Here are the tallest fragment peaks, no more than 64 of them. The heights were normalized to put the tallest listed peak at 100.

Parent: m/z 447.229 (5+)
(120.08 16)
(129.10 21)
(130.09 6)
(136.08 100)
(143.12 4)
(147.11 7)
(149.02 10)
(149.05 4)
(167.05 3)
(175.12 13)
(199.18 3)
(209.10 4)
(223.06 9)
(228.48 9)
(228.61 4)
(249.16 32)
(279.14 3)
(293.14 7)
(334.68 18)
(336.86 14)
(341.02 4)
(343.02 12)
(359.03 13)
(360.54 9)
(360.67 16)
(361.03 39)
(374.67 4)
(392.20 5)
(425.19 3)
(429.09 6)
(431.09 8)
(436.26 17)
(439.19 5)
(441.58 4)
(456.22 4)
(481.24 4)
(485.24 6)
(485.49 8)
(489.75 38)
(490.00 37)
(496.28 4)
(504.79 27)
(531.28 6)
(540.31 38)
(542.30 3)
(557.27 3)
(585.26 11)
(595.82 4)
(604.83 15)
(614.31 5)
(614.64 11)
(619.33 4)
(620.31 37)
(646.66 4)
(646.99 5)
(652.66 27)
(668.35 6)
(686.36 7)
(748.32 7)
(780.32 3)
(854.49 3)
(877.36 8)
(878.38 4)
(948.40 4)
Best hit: IYPSRDEYEAHQERVLAR
How sure: 0.90
Alternatives: -
PTMs: none
Calculated mass: 2231.1083 Da
Backbone bonds with an ion: 8 of 17
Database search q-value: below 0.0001
Measured neutral mass: 2231.109 Da
Order not fixed by the main ion series: I1-Y2, S4-E7, Q12-A17
Matched peaks:
(120.08 16) (none)
(129.10 21) (none)
(130.09 6) (none)
(136.08 100) (immonium Y)
(143.12 4) (none)
(147.11 7) (none)
(149.02 10) (none)
(149.05 4) (none)
(167.05 3) (none)
(175.12 13) (y1)
(199.18 3) (none)
(209.10 4) (internal AH)
(223.06 9) (none)
(228.48 9) (none)
(228.61 4) (none)
(249.16 32) (a2)
(279.14 3) (none)
(293.14 7) (none)
(334.68 18) (none)
(336.86 14) (y8+++)
(341.02 4) (none)
(343.02 12) (none)
(359.03 13) (none)
(360.54 9) (y9+++)
(360.67 16) (none)
(361.03 39) (none)
(374.67 4) (none)
(392.20 5) (none)
(425.19 3) (none)
(429.09 6) (none)
(431.09 8) (none)
(436.26 17) (y7++)
(439.19 5) (none)
(441.58 4) (none)
(456.22 4) (internal PSRD)
(481.24 4) (none)
(485.24 6) (none)
(485.49 8) (none)
(489.75 38) (none)
(490.00 37) (none)
(496.28 4) (y8-NH3++)
(504.79 27) (y8++)
(531.28 6) (none)
(540.31 38) (y9++)
(542.30 3) (none)
(557.27 3) (none)
(585.26 11) (internal PSRDE)
(595.82 4) (y10-H2O++)
(604.83 15) (y10++)
(614.31 5) (none)
(614.64 11) (none)
(619.33 4) (none)
(620.31 37) (y15+++)
(646.66 4) (none)
(646.99 5) (none)
(652.66 27) (y16+++)
(668.35 6) (none)
(686.36 7) (y11++)
(748.32 7) (internal PSRDEY)
(780.32 3) (none)
(854.49 3) (y7-NH3)
(877.36 8) (none)
(878.38 4) (none)
(948.40 4) (none)

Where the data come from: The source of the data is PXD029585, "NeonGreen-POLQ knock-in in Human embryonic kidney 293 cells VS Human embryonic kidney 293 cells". The sample under study is from Homo sapiens. Sample conditions: strain: HEK-293T; material: nuclear extract; extract: mNeonGreen-Trap immunoprecipitation. Enzymatic digestion was performed using trypsin. Data were collected with HCD fragmentation on Orbitrap Exploris 480.